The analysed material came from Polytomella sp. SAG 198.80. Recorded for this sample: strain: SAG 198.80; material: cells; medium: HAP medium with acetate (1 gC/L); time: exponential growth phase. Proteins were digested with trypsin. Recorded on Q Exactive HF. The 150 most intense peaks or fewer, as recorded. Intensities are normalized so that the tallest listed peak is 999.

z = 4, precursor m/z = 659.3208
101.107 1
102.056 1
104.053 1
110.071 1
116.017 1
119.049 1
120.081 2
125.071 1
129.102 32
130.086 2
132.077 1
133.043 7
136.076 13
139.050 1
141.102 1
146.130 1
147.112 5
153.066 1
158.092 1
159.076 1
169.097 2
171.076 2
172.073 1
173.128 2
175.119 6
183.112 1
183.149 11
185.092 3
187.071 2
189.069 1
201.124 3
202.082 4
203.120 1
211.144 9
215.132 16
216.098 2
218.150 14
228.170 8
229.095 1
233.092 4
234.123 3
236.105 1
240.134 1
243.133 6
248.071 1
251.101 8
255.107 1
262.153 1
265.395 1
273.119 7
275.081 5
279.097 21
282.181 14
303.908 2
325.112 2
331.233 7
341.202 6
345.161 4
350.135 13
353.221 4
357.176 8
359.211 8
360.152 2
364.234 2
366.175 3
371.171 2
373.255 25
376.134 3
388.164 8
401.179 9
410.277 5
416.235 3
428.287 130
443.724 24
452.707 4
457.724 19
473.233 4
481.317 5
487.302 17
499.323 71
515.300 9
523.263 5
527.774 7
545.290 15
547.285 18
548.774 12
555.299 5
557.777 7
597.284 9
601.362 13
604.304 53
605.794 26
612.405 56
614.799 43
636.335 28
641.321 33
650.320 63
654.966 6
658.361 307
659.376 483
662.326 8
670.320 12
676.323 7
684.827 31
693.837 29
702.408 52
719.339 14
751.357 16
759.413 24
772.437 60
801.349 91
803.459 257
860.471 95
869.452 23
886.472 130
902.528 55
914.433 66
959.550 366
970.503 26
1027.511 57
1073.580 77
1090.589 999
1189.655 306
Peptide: YDAAKDHIISNASC[Carbamidomethyl]TTNC[Carbamidomethyl]LAPLAK
Reliability: high
Other possibilities: none found
PTMs: carbamidomethylation on C14 and carbamidomethylation on C18
Monoisotopic mass: 2633.2578 Da
Share of listed intensity explained: 25%
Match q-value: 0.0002
Observed mass: 2633.254 Da
Order not shown by the fragments: Y1-D2, A4-H7, C14-T16
Annotation: y4 428.29 | y8 886.47 | b7 801.35 | y5 499.32 | b8 914.43 | b12++ 650.32 | y7 772.44 | b9 1027.51 | y6 612.41 | b11++ 614.80 | b12-H2O++ 641.32 | y1-H2O 129.10 | b13-H2O++ 684.83 | b13++ 693.84 | y9-NH3 970.50 | b11-H2O++ 605.79 | y8-NH3 869.45 | b2 279.10 | b8++ 457.72 | int(LAP) 282.18 | y2 218.15 | b3 350.14 | Imm-Y 136.08 | b10-H2O++ 548.77 | b7++ 401.18 | a2 251.10 | int(NC[Carbamidomethyl]L) 388.16 | y3 331.23 | Imm-C(cam) 133.04 | b10++ 557.78 | int(SNA) 273.12 | y1 147.11 | y4-H2O 410.28 | int(C[Carbamidomethyl]LA) 345.16 | y2-NH3 201.12 | int(DHI) 366.18 | int(SNAS) 360.15 | int(HII) 364.23 | y1-NH3 130.09 | int(SNA-H2O) 255.11 | Imm-K 101.11 | Imm-H 110.07
Likely co-fragmented peptide: KVMGVTTLDVVR, 2+, precursor 659.38. Ions: y1 175.12 | b2 228.17 | b3 359.21 | y3 373.26 | b5 515.30 | y5 601.36 | y6 702.41 | y7 803.46 | y8 902.53 | y9 959.55 | y10 1090.59 | y11 1189.66